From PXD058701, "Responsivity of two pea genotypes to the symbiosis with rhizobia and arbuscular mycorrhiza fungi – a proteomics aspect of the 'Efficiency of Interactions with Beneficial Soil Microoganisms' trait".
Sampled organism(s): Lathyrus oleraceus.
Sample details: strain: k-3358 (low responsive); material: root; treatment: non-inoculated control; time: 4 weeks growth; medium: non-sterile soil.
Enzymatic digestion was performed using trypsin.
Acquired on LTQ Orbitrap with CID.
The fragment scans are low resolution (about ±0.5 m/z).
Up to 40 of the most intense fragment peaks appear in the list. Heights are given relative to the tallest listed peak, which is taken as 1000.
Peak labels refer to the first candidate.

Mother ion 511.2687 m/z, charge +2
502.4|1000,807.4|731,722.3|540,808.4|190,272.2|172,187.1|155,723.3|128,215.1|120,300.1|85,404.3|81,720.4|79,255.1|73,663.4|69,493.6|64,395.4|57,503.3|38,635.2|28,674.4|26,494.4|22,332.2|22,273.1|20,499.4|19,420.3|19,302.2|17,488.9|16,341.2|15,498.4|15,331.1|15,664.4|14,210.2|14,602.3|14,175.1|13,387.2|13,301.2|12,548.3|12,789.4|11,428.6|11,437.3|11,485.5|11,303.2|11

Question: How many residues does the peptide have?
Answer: Number of residues: 9.

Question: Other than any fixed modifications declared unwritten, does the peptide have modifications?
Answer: Nope.

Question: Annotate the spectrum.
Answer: y(1) +R at 175.1, y(3) +YV at 437.3, y(5) +PE at 663.4, y(5)++ at 332.2, y(7) +SG at 807.4, y(7)++ at 404.3, b(2) +TL at 215.1, y(7)-H2O++ at 395.4, a(2) at 187.1, precursor-H2O++ at 502.4, y(5) M+1 at 664.4, y(7) M+1 at 808.4

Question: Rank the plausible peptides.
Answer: TLSGPEYVR
Certainty: near certain, 99%
Not ruled out: n/a

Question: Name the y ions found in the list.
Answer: y1, y3, y5 and y7.

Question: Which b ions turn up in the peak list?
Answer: b2.

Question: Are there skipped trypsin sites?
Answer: Zero missed sites.

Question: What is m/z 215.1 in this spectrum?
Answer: m/z 215.1 corresponds to b(2), i.e. the first 2 residues (TL), charge 1+.